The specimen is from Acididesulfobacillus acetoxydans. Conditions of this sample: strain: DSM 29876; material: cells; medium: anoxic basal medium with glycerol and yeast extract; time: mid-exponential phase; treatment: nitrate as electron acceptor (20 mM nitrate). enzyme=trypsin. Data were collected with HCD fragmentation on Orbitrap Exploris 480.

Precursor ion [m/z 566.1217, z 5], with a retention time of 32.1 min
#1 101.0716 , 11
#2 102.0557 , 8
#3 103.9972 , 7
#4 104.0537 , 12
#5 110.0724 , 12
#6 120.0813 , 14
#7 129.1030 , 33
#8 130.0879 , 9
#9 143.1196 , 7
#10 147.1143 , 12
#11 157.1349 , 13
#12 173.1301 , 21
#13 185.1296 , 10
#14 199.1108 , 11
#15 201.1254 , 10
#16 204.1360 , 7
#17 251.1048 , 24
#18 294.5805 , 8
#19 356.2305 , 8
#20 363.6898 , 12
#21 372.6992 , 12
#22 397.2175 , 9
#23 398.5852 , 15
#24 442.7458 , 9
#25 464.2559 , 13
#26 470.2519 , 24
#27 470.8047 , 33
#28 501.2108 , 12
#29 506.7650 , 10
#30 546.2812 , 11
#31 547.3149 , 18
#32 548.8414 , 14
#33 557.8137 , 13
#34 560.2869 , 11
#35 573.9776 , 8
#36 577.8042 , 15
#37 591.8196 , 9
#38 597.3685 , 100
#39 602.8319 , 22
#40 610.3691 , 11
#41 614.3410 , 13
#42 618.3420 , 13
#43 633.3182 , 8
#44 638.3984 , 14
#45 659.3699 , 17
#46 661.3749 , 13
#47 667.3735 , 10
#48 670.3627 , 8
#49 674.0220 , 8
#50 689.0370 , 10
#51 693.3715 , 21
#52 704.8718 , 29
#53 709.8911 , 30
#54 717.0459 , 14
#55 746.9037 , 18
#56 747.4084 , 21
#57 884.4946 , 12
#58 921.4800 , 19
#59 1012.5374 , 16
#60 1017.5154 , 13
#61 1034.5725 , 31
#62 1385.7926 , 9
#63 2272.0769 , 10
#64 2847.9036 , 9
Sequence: YVRLEPYIPTMNGVPPLKAQEIGLK
ID confidence: 90%
Modified residues: none
Molecular formula: C131H212N32O35S
Mass error: +7.3 ppm
Matched intensity: 31%
Cleavages seen: 6 of 24
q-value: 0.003
Matched peaks: 597.3685: y11^2, 129.1030: y1-H2O, 1034.5725: b8, 921.4800: b7, 398.5852: y11^3, 548.8414: y10^2, 638.3984: y12-NH3^2, 661.3749: b5, 557.8137: b9-NH3^2, 147.1143: y1, 104.0537: M immonium, 101.0716: Q immonium, 130.0879: y1-NH3, 102.0557: E immonium